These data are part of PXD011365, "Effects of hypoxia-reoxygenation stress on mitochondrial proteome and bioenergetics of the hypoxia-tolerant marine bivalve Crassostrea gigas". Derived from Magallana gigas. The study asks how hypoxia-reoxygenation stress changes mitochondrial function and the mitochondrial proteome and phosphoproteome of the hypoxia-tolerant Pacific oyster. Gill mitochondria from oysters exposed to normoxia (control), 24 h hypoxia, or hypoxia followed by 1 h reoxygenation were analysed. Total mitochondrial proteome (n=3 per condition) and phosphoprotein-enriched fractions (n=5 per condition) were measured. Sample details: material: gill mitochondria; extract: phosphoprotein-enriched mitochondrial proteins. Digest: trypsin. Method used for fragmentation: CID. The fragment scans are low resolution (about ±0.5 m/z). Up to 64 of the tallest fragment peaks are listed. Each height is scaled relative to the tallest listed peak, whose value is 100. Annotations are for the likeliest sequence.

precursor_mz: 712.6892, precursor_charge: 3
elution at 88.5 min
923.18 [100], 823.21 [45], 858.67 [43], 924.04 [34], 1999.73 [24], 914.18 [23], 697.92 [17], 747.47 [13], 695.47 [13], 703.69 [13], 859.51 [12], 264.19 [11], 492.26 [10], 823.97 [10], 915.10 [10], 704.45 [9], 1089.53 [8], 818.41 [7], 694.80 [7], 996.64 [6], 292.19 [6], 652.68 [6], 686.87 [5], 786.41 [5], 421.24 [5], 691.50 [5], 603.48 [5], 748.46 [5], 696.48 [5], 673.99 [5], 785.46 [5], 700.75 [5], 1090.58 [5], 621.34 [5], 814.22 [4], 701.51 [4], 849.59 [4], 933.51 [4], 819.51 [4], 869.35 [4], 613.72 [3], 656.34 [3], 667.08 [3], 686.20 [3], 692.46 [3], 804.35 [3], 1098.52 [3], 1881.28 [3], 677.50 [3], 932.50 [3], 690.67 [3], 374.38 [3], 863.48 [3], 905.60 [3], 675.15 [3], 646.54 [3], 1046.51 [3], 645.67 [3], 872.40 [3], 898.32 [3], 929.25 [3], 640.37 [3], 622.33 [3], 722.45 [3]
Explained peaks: [(264.19, "a2"), (292.19, "b2"), (374.38, "y6^2"), (421.24, "b3"), (492.26, "b4"), (603.48, "b10^2"), (652.68, "y11^2"), (695.47, "b12^2"), (747.47, "y6"), (748.46, "y6 M+1"), (818.41, "y7"), (819.51, "y7 M+1"), (823.21, "y14^2"), (849.59, "y15-18^2"), (858.67, "y15^2"), (914.18, "y16-18^2"), (923.18, "y16^2"), (996.64, "y17^2"), (1046.51, "y9")]
Assignment: [Carbamidomethyl]-SFEAPEDEKDIAPFDLKK
Confidence: favoured
Measured neutral mass: 2135.046 Da